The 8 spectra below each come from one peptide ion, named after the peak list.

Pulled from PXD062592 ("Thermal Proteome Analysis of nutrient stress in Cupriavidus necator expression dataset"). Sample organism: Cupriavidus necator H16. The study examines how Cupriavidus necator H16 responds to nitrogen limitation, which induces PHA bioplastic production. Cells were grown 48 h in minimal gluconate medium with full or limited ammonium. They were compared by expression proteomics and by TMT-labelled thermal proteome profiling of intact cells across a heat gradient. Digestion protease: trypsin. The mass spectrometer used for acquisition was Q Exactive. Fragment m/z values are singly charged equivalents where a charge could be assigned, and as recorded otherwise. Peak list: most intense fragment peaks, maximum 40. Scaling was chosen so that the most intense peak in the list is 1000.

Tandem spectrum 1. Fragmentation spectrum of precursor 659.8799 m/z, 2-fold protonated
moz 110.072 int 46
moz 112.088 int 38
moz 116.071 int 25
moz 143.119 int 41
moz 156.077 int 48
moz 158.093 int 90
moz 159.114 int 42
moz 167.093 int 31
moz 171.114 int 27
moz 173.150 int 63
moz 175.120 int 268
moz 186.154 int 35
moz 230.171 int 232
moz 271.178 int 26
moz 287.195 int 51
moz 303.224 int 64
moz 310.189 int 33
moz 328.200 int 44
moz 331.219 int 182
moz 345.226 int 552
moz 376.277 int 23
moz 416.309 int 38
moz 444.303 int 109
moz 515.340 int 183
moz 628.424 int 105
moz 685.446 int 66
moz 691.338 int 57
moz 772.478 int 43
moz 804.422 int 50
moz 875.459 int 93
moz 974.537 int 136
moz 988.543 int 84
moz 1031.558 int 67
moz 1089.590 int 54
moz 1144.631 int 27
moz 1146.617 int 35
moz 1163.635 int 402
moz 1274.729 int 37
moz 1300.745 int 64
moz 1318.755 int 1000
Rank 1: (tmt)-TIALGSSDGLR
Probability correct: 0.99
Bonds covered: 9 of 10
Protein's organism: Cupriavidus necator
Precursor neutral mass: 1317.745 Da
Order not shown by the fragments: S7-D8
Peaks accounted for:
moz 110.072 int 46 ion none
moz 112.088 int 38 ion immonium R-NH3
moz 116.071 int 25 ion none
moz 143.119 int 41 ion int LG-CO
moz 156.077 int 48 ion none
moz 158.093 int 90 ion y1-NH3
moz 159.114 int 42 ion none
moz 167.093 int 31 ion none
moz 171.114 int 27 ion int LG
moz 173.150 int 63 ion none
moz 175.120 int 268 ion y1
moz 186.154 int 35 ion none
moz 230.171 int 232 ion tag ion
moz 271.178 int 26 ion y2-NH3
moz 287.195 int 51 ion none
moz 303.224 int 64 ion a1
moz 310.189 int 33 ion none
moz 328.200 int 44 ion y3-NH3
moz 331.219 int 182 ion b1
moz 345.226 int 552 ion y3
moz 376.277 int 23 ion none
moz 416.309 int 38 ion a2
moz 444.303 int 109 ion b2
moz 515.340 int 183 ion b3
moz 628.424 int 105 ion b4
moz 685.446 int 66 ion b5
moz 691.338 int 57 ion y7
moz 772.478 int 43 ion b6
moz 804.422 int 50 ion y8
moz 875.459 int 93 ion y9
moz 974.537 int 136 ion b8
moz 988.543 int 84 ion y10
moz 1031.558 int 67 ion b9
moz 1089.590 int 54 ion none
moz 1144.631 int 27 ion none
moz 1146.617 int 35 ion none
moz 1163.635 int 402 ion none
moz 1274.729 int 37 ion none
moz 1300.745 int 64 ion none
moz 1318.755 int 1000 ion prec

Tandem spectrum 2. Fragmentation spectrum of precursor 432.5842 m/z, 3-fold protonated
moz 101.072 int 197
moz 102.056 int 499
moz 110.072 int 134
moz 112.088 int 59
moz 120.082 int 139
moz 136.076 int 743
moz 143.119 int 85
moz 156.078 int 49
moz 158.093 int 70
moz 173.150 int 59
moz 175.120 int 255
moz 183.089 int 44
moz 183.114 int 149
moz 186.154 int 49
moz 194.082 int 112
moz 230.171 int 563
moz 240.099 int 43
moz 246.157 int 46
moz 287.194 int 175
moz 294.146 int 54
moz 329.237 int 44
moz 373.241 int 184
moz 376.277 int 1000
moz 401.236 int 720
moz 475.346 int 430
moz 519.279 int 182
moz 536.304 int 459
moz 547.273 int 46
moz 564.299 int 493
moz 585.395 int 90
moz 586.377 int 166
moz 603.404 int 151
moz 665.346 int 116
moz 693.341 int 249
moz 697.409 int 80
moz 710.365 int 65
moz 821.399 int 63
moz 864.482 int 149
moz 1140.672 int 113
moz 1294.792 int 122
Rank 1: (tmt)-GNYEQVK(tmt)
Probability correct: 0.99
Bonds covered: 6 of 6
Protein's organism: Cupriavidus necator
Precursor neutral mass: 1294.731 Da
Order not shown by the fragments: none
Peaks accounted for:
moz 101.072 int 197 ion immonium Q
moz 102.056 int 499 ion immonium E
moz 110.072 int 134 ion none
moz 112.088 int 59 ion none
moz 120.082 int 139 ion none
moz 136.076 int 743 ion immonium Y
moz 143.119 int 85 ion none
moz 156.078 int 49 ion none
moz 158.093 int 70 ion none
moz 173.150 int 59 ion none
moz 175.120 int 255 ion none
moz 183.089 int 44 ion none
moz 183.114 int 149 ion none
moz 186.154 int 49 ion none
moz 194.082 int 112 ion none
moz 230.171 int 563 ion tag ion
moz 240.099 int 43 ion none
moz 246.157 int 46 ion none
moz 287.194 int 175 ion b1
moz 294.146 int 54 ion none
moz 329.237 int 44 ion none
moz 373.241 int 184 ion a2
moz 376.277 int 1000 ion y1
moz 401.236 int 720 ion b2
moz 475.346 int 430 ion y2
moz 519.279 int 182 ion none
moz 536.304 int 459 ion a3
moz 547.273 int 46 ion b3-NH3
moz 564.299 int 493 ion b3
moz 585.395 int 90 ion y3-H2O
moz 586.377 int 166 ion y3-NH3
moz 603.404 int 151 ion y3
moz 665.346 int 116 ion a4
moz 693.341 int 249 ion b4
moz 697.409 int 80 ion none
moz 710.365 int 65 ion none
moz 821.399 int 63 ion b5
moz 864.482 int 149 ion none
moz 1140.672 int 113 ion none
moz 1294.792 int 122 ion none

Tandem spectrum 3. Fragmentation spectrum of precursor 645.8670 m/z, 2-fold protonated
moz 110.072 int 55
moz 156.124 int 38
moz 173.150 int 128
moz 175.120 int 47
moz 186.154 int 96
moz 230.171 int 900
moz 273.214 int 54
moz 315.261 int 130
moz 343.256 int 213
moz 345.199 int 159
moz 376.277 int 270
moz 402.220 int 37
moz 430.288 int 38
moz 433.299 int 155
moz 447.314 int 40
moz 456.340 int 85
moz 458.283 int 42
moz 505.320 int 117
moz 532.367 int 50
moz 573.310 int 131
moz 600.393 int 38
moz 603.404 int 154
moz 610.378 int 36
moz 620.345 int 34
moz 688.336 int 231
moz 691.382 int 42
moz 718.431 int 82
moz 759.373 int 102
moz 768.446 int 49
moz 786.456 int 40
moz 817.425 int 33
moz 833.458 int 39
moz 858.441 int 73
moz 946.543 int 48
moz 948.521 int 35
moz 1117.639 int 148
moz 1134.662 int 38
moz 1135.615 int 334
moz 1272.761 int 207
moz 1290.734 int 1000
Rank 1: (tmt)-DLDDAVGK(tmt)
Probability correct: 0.99
Bonds covered: 7 of 7
Precursor neutral mass: 1289.719 Da
Order not shown by the fragments: none
Peaks accounted for:
moz 110.072 int 55 ion none
moz 156.124 int 38 ion none
moz 173.150 int 128 ion none
moz 175.120 int 47 ion none
moz 186.154 int 96 ion none
moz 230.171 int 900 ion tag ion
moz 273.214 int 54 ion none
moz 315.261 int 130 ion none
moz 343.256 int 213 ion none
moz 345.199 int 159 ion b1
moz 376.277 int 270 ion y1
moz 402.220 int 37 ion none
moz 430.288 int 38 ion a2
moz 433.299 int 155 ion y2
moz 447.314 int 40 ion none
moz 456.340 int 85 ion none
moz 458.283 int 42 ion b2
moz 505.320 int 117 ion none
moz 532.367 int 50 ion y3
moz 573.310 int 131 ion b3
moz 600.393 int 38 ion none
moz 603.404 int 154 ion y4
moz 610.378 int 36 ion none
moz 620.345 int 34 ion none
moz 688.336 int 231 ion b4
moz 691.382 int 42 ion none
moz 718.431 int 82 ion y5
moz 759.373 int 102 ion b5
moz 768.446 int 49 ion none
moz 786.456 int 40 ion none
moz 817.425 int 33 ion none
moz 833.458 int 39 ion y6
moz 858.441 int 73 ion b6
moz 946.543 int 48 ion y7
moz 948.521 int 35 ion none
moz 1117.639 int 148 ion none
moz 1134.662 int 38 ion none
moz 1135.615 int 334 ion none
moz 1272.761 int 207 ion none
moz 1290.734 int 1000 ion prec

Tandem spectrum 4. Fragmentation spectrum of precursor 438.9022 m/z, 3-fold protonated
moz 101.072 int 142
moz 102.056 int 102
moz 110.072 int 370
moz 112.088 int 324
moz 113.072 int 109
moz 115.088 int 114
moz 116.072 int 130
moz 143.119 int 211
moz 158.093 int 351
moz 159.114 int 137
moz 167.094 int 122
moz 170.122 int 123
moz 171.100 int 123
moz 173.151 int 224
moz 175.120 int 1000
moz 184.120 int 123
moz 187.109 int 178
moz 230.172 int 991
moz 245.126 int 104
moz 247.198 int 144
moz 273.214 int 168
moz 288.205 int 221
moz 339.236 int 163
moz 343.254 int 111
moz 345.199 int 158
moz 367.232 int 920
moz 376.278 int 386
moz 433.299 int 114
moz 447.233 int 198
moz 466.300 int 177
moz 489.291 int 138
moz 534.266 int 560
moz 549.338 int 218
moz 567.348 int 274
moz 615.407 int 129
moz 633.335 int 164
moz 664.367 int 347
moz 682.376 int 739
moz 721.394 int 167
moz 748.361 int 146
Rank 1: (tmt)-HVTDVSNASR
Probability correct: 0.99
Bonds covered: 7 of 9
Protein's organism: Cupriavidus necator
Precursor neutral mass: 1313.685 Da
Order not shown by the fragments: N7-S9
Peaks accounted for:
moz 101.072 int 142 ion none
moz 102.056 int 102 ion none
moz 110.072 int 370 ion immonium H
moz 112.088 int 324 ion immonium R-NH3
moz 113.072 int 109 ion none
moz 115.088 int 114 ion none
moz 116.072 int 130 ion none
moz 143.119 int 211 ion none
moz 158.093 int 351 ion y1-NH3
moz 159.114 int 137 ion int VS-CO
moz 167.094 int 122 ion none
moz 170.122 int 123 ion none
moz 171.100 int 123 ion none
moz 173.151 int 224 ion none
moz 175.120 int 1000 ion y1
moz 184.120 int 123 ion b1(2+)
moz 187.109 int 178 ion int VS
moz 230.172 int 991 ion tag ion
moz 245.126 int 104 ion y2-NH3
moz 247.198 int 144 ion none
moz 273.214 int 168 ion none
moz 288.205 int 221 ion none
moz 339.236 int 163 ion a1
moz 343.254 int 111 ion none
moz 345.199 int 158 ion none
moz 367.232 int 920 ion b1
moz 376.278 int 386 ion none
moz 433.299 int 114 ion none
moz 447.233 int 198 ion y4
moz 466.300 int 177 ion b2
moz 489.291 int 138 ion none
moz 534.266 int 560 ion y5
moz 549.338 int 218 ion b3-H2O
moz 567.348 int 274 ion b3
moz 615.407 int 129 ion none
moz 633.335 int 164 ion y6
moz 664.367 int 347 ion b4-H2O
moz 682.376 int 739 ion b4
moz 721.394 int 167 ion none
moz 748.361 int 146 ion y7

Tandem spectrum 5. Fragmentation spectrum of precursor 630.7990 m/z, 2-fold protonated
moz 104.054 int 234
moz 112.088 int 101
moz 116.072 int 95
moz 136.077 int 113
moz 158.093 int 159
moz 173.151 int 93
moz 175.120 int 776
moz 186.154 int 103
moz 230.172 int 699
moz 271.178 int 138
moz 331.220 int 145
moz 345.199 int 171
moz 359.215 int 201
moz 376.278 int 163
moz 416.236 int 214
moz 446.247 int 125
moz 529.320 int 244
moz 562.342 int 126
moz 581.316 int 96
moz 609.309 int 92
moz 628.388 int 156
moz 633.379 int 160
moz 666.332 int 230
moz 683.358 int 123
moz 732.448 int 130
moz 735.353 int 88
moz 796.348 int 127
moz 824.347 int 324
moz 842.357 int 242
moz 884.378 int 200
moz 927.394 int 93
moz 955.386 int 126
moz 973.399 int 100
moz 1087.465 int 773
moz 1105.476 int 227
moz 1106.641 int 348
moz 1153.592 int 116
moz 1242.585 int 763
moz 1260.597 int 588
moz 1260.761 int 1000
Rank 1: (tmt)-ESYGC(cam)M(ox)IR
Probability correct: 0.99
Bonds covered: 6 of 7
Protein's organism: Cupriavidus necator
Precursor neutral mass: 1259.583 Da
Order not shown by the fragments: C5-M6
Peaks accounted for:
moz 104.054 int 234 ion immonium M
moz 112.088 int 101 ion immonium R-NH3
moz 116.072 int 95 ion none
moz 136.077 int 113 ion immonium Y
moz 158.093 int 159 ion y1-NH3
moz 173.151 int 93 ion none
moz 175.120 int 776 ion y1
moz 186.154 int 103 ion none
moz 230.172 int 699 ion tag ion
moz 271.178 int 138 ion y2-NH3
moz 331.220 int 145 ion a1
moz 345.199 int 171 ion none
moz 359.215 int 201 ion b1
moz 376.278 int 163 ion none
moz 416.236 int 214 ion none
moz 446.247 int 125 ion b2
moz 529.320 int 244 ion none
moz 562.342 int 126 ion none
moz 581.316 int 96 ion a3
moz 609.309 int 92 ion b3
moz 628.388 int 156 ion none
moz 633.379 int 160 ion none
moz 666.332 int 230 ion b4
moz 683.358 int 123 ion none
moz 732.448 int 130 ion none
moz 735.353 int 88 ion none
moz 796.348 int 127 ion none
moz 824.347 int 324 ion none
moz 842.357 int 242 ion none
moz 884.378 int 200 ion y7-H2O
moz 927.394 int 93 ion none
moz 955.386 int 126 ion b6-H2O
moz 973.399 int 100 ion b6
moz 1087.465 int 773 ion none
moz 1105.476 int 227 ion none
moz 1106.641 int 348 ion none
moz 1153.592 int 116 ion none
moz 1242.585 int 763 ion none
moz 1260.597 int 588 ion prec
moz 1260.761 int 1000 ion none

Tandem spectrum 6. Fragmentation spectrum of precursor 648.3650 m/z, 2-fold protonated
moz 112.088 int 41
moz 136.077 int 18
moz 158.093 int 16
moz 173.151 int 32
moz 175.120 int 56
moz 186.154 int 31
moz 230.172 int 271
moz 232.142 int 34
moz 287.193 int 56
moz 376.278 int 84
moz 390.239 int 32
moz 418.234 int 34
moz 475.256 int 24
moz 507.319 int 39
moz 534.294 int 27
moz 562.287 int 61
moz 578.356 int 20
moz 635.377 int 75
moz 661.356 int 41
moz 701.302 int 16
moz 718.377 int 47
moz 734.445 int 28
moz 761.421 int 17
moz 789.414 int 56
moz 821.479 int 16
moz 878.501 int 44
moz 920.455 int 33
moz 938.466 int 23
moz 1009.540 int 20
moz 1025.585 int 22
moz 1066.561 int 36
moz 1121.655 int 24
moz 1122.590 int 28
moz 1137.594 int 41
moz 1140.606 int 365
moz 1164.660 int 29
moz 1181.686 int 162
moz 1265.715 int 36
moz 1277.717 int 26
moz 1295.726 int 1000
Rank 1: (tmt)-GMGSVGAMK(tmt)
Probability correct: 0.99
Bonds covered: 8 of 8
Protein's organism: Cupriavidus necator
Precursor neutral mass: 1294.715 Da
Order not shown by the fragments: none
Peaks accounted for:
moz 112.088 int 41 ion none
moz 136.077 int 18 ion none
moz 158.093 int 16 ion none
moz 173.151 int 32 ion none
moz 175.120 int 56 ion none
moz 186.154 int 31 ion none
moz 230.172 int 271 ion tag ion
moz 232.142 int 34 ion none
moz 287.193 int 56 ion b1
moz 376.278 int 84 ion y1
moz 390.239 int 32 ion a2
moz 418.234 int 34 ion b2
moz 475.256 int 24 ion b3
moz 507.319 int 39 ion y2
moz 534.294 int 27 ion a4
moz 562.287 int 61 ion b4
moz 578.356 int 20 ion y3
moz 635.377 int 75 ion y4
moz 661.356 int 41 ion b5
moz 701.302 int 16 ion none
moz 718.377 int 47 ion b6
moz 734.445 int 28 ion y5
moz 761.421 int 17 ion a7
moz 789.414 int 56 ion b7
moz 821.479 int 16 ion y6
moz 878.501 int 44 ion y7
moz 920.455 int 33 ion b8
moz 938.466 int 23 ion none
moz 1009.540 int 20 ion y8
moz 1025.585 int 22 ion none
moz 1066.561 int 36 ion none
moz 1121.655 int 24 ion none
moz 1122.590 int 28 ion none
moz 1137.594 int 41 ion none
moz 1140.606 int 365 ion none
moz 1164.660 int 29 ion none
moz 1181.686 int 162 ion none
moz 1265.715 int 36 ion none
moz 1277.717 int 26 ion none
moz 1295.726 int 1000 ion prec

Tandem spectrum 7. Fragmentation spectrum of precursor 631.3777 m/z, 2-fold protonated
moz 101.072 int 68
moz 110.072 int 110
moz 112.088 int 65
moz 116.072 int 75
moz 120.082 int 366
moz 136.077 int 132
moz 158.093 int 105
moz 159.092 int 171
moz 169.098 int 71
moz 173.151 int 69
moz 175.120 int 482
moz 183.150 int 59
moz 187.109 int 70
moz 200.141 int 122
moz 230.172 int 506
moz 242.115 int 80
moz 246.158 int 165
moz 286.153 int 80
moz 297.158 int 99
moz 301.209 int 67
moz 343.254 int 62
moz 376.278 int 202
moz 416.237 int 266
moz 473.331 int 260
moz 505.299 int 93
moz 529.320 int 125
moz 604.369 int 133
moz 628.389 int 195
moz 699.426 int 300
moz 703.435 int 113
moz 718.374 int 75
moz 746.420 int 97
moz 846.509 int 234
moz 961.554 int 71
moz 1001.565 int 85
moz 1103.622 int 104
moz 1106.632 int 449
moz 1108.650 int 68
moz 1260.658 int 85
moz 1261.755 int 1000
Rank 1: (tmt)-ADIVAFLQR
Probability correct: 0.99
Bonds covered: 6 of 8
Protein's organism: Cupriavidus necator
Precursor neutral mass: 1260.741 Da
Order not shown by the fragments: F6-Q8
Peaks accounted for:
moz 101.072 int 68 ion immonium Q
moz 110.072 int 110 ion none
moz 112.088 int 65 ion immonium R-NH3
moz 116.072 int 75 ion none
moz 120.082 int 366 ion immonium F
moz 136.077 int 132 ion none
moz 158.093 int 105 ion y1-NH3
moz 159.092 int 171 ion none
moz 169.098 int 71 ion none
moz 173.151 int 69 ion none
moz 175.120 int 482 ion y1
moz 183.150 int 59 ion none
moz 187.109 int 70 ion none
moz 200.141 int 122 ion none
moz 230.172 int 506 ion tag ion
moz 242.115 int 80 ion none
moz 246.158 int 165 ion none
moz 286.153 int 80 ion y2-NH3
moz 297.158 int 99 ion none
moz 301.209 int 67 ion b1
moz 343.254 int 62 ion none
moz 376.278 int 202 ion none
moz 416.237 int 266 ion b2
moz 473.331 int 260 ion none
moz 505.299 int 93 ion none
moz 529.320 int 125 ion b3
moz 604.369 int 133 ion none
moz 628.389 int 195 ion b4
moz 699.426 int 300 ion b5
moz 703.435 int 113 ion none
moz 718.374 int 75 ion none
moz 746.420 int 97 ion none
moz 846.509 int 234 ion none
moz 961.554 int 71 ion y8
moz 1001.565 int 85 ion none
moz 1103.622 int 104 ion none
moz 1106.632 int 449 ion none
moz 1108.650 int 68 ion none
moz 1260.658 int 85 ion none
moz 1261.755 int 1000 ion prec

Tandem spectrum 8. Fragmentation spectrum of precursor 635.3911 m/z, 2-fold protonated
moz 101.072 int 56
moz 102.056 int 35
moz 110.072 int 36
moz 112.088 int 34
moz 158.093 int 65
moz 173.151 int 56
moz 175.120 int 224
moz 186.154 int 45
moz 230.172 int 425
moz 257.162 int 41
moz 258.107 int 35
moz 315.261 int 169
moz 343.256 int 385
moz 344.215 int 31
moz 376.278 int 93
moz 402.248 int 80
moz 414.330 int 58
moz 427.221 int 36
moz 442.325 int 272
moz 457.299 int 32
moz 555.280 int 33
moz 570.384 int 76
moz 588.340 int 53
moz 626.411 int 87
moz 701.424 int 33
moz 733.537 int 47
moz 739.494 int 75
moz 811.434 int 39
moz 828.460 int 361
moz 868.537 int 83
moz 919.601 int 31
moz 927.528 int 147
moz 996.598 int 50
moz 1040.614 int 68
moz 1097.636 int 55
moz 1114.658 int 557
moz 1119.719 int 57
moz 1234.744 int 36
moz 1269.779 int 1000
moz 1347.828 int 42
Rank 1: (tmt)-LVPSIEQVR
Probability correct: 0.99
Bonds covered: 7 of 8
Protein's organism: Cupriavidus necator
Precursor neutral mass: 1268.768 Da
Order not shown by the fragments: P3-S4
Peaks accounted for:
moz 101.072 int 56 ion immonium Q
moz 102.056 int 35 ion immonium E
moz 110.072 int 36 ion none
moz 112.088 int 34 ion immonium R-NH3
moz 158.093 int 65 ion y1-NH3
moz 173.151 int 56 ion none
moz 175.120 int 224 ion y1
moz 186.154 int 45 ion none
moz 230.172 int 425 ion tag ion
moz 257.162 int 41 ion y2-NH3
moz 258.107 int 35 ion none
moz 315.261 int 169 ion a1
moz 343.256 int 385 ion b1
moz 344.215 int 31 ion none
moz 376.278 int 93 ion none
moz 402.248 int 80 ion y3
moz 414.330 int 58 ion a2
moz 427.221 int 36 ion int PSIE
moz 442.325 int 272 ion b2
moz 457.299 int 32 ion none
moz 555.280 int 33 ion int PSIEQ
moz 570.384 int 76 ion none
moz 588.340 int 53 ion none
moz 626.411 int 87 ion b4
moz 701.424 int 33 ion none
moz 733.537 int 47 ion none
moz 739.494 int 75 ion b5
moz 811.434 int 39 ion y7-NH3
moz 828.460 int 361 ion y7
moz 868.537 int 83 ion b6
moz 919.601 int 31 ion none
moz 927.528 int 147 ion y8
moz 996.598 int 50 ion b7
moz 1040.614 int 68 ion none
moz 1097.636 int 55 ion none
moz 1114.658 int 557 ion none
moz 1119.719 int 57 ion none
moz 1234.744 int 36 ion none
moz 1269.779 int 1000 ion prec
moz 1347.828 int 42 ion none